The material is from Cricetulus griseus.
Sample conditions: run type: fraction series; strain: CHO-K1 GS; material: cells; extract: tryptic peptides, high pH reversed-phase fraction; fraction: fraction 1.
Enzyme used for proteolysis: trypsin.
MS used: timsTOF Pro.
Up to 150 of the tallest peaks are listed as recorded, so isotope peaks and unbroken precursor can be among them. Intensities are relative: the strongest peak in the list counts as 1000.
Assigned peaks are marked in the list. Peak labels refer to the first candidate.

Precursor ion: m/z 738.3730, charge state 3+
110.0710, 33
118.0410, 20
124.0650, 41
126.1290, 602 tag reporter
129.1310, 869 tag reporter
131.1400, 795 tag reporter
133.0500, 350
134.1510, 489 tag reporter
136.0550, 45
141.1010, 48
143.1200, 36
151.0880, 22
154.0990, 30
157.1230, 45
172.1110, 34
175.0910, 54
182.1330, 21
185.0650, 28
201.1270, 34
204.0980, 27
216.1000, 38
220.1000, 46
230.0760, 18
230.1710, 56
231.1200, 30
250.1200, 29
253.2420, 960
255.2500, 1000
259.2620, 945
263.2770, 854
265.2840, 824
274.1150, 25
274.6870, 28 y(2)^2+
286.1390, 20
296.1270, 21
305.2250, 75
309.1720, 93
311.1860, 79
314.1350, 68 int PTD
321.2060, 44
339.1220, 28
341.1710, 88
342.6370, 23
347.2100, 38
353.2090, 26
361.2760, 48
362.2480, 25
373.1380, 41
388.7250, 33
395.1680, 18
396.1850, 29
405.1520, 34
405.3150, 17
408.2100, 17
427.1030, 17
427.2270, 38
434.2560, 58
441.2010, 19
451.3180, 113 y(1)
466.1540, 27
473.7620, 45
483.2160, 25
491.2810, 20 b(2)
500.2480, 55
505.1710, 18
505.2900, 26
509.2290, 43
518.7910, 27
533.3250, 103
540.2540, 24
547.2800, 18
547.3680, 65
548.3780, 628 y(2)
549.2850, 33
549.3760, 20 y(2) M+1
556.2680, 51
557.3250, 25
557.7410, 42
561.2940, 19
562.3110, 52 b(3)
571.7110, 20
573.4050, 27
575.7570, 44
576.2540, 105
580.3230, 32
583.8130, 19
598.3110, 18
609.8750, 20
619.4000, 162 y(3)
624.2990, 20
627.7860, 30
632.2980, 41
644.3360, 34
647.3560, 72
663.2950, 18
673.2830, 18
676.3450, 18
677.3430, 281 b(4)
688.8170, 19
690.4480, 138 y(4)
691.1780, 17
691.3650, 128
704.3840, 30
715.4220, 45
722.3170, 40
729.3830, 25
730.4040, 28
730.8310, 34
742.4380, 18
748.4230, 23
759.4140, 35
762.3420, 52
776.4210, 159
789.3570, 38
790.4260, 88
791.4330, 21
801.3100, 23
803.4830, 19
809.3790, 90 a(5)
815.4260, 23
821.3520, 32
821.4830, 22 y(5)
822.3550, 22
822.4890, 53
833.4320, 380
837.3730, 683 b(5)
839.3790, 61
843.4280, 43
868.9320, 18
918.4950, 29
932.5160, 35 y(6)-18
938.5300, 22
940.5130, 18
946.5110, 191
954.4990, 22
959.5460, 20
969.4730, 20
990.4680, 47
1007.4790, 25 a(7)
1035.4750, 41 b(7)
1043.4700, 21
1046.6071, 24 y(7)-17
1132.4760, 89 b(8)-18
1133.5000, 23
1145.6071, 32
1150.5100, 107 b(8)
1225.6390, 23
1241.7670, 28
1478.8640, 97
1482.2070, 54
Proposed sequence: [+304.2071]-GEADC[+57.0215]PTDLEMAAPK[+304.2071] 99%
PTMs: a TMTpro tag on the N-terminus, carbamidomethylation on C5 and a TMTpro tag on K15; Formula: C81[13C]14H155N19[15N]4O32S2; Monoisotopic mass: 2212.1001 Da; Precursor mass error: -1.3 ppm; Measured neutral mass: 2212.097 Da; Stretches of unproven order: G1-E2, P6-T7, L9-E10